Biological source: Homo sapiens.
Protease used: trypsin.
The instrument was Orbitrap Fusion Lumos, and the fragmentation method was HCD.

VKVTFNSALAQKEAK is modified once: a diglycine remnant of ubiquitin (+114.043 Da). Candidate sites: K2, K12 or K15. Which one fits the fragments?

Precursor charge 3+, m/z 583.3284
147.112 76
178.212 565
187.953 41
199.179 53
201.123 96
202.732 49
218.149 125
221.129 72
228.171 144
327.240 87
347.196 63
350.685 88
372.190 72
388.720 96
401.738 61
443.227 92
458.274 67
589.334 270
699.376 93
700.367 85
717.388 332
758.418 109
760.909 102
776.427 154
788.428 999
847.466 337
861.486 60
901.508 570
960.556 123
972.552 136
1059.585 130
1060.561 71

Modified at K12: VKVTFNSALAQK[GG]EAK. Evidence: y1 at 147.112, y2 at 218.149 and y3 at 347.196. Fits K12. Does not fit K15. Supporting ion data: y6 at 788.428, b8 at 847.466 and y7 at 901.508. Fit: K12, not K2.

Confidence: confident, 99%
Annotation: y1 = 147.11, y2 = 218.15, y3 = 347.20, y4 = 589.33, y5 = 717.39, y6 = 788.43, y7 = 901.51, y8 = 972.55, y9 = 1059.59, y13(2+) = 760.91, b2 = 228.17, b3 = 327.24, b7 = 776.43, b7(2+) = 388.72, b8 = 847.47, b9 = 960.56, y2-NH3 = 201.12, y5-H2O = 699.38, y5-NH3 = 700.37, y5-NH3(2+) = 350.69, b7-H2O = 758.42, internal K[GG]E = 372.19, internal K[GG]EA = 443.23